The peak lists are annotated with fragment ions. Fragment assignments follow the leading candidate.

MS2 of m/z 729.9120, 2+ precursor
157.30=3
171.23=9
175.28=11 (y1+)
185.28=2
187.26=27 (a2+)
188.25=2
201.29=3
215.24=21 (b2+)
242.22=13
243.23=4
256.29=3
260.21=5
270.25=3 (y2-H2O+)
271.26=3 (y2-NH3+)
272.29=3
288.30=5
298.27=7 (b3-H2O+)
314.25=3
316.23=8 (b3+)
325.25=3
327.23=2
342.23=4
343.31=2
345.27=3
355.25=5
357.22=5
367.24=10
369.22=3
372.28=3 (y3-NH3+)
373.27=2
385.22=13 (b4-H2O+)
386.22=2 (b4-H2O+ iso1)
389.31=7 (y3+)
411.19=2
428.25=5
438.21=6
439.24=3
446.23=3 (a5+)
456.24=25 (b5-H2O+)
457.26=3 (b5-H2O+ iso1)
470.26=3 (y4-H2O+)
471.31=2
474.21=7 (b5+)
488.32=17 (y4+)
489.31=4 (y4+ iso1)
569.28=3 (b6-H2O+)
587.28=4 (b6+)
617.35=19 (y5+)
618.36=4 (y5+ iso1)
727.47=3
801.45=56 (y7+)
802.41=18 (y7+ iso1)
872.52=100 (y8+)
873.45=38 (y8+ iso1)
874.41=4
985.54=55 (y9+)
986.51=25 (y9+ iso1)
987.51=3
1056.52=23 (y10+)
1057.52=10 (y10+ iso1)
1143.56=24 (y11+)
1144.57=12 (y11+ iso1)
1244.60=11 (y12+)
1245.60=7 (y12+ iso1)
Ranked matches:
- DVTSAIAALEVTLR 0.99
Modifications: none
Molecular formula: C63H111N17O22
Precursor mass error: +0.3 ppm
Share of listed intensity explained: 82%
Bond coverage: 10 of 13
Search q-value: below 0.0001
From protein: Serine--glyoxylate transaminase (Tery_3167, Q10ZM9)
Protein's organism: Trichodesmium erythraeum
Measured neutral mass: 1457.809 Da

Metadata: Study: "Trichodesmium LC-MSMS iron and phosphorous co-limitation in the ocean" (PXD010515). The sample was obtained from Trichodesmium erythraeum IMS101. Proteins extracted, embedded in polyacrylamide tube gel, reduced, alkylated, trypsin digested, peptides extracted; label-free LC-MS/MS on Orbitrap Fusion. The enzyme used for digestion was trypsin. For these measurements the instrument was Orbitrap Fusion. Fragments were measured at unit resolution, so match them within 0.5 m/z.